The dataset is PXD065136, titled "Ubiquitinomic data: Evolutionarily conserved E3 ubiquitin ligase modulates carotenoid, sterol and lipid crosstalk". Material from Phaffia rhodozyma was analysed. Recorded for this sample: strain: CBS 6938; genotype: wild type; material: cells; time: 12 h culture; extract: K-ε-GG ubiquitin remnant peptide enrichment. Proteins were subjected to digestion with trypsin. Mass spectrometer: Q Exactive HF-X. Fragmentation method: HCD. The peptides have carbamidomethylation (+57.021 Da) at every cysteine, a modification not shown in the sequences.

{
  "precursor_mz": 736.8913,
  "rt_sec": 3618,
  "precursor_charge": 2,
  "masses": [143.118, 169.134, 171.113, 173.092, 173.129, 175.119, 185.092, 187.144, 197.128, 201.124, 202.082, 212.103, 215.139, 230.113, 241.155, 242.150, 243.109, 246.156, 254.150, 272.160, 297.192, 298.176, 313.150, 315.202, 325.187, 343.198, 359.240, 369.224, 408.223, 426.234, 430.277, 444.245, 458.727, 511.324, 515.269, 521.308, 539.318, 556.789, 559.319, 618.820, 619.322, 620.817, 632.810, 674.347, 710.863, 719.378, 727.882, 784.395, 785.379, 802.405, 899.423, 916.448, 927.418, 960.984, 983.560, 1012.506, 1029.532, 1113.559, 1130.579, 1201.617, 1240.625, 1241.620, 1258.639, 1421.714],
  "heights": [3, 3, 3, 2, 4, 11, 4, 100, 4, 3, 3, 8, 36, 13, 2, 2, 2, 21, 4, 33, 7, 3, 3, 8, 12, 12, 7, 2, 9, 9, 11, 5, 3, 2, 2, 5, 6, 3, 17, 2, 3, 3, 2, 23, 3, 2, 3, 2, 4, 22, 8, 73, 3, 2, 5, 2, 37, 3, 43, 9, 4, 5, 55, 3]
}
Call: TLGATLNQDEAIAR (almost certain, 99%)
Mods: none | Intensity explained: 89% | Backbone bonds with an ion: 12 of 13 | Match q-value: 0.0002 | Residues whose order the peaks leave open: T1-L2
Peak labels: 143.118 is internal-LG-28 | 171.113 is internal-LG | 173.092 is internal-AT | 175.119 is y1 | 187.144 is a2 | 197.128 is b2-18 | 212.103 is internal-GAT-18 | 215.139 is b2 | 230.113 is internal-GAT | 242.150 is internal-LGA | 243.109 is internal-NQ | 246.156 is y2 | 254.150 is b3-18 | 272.160 is b3 | 315.202 is a4 | 325.187 is b4-18 | 343.198 is b4 | 359.240 is y3 | 426.234 is b5-18 | 430.277 is y4 | 444.245 is b5 | 458.727 is y8^2+ | 515.269 is y9^2+ | 539.318 is b6-18 | 556.789 is y10-18^2+ | 559.319 is y5 | 620.817 is y12-18^2+ | 674.347 is y6 | 727.882 is prec-18^2+ | 784.395 is y7-18 | 785.379 is y7-17 | 802.405 is y7 | 899.423 is y8-17 | 916.448 is y8 | 1012.506 is y9-17 | 1029.532 is y9 | 1113.559 is y10-17 | 1130.579 is y10 | 1201.617 is y11 | 1240.625 is y12-18 | 1241.620 is y12-17 | 1258.639 is y12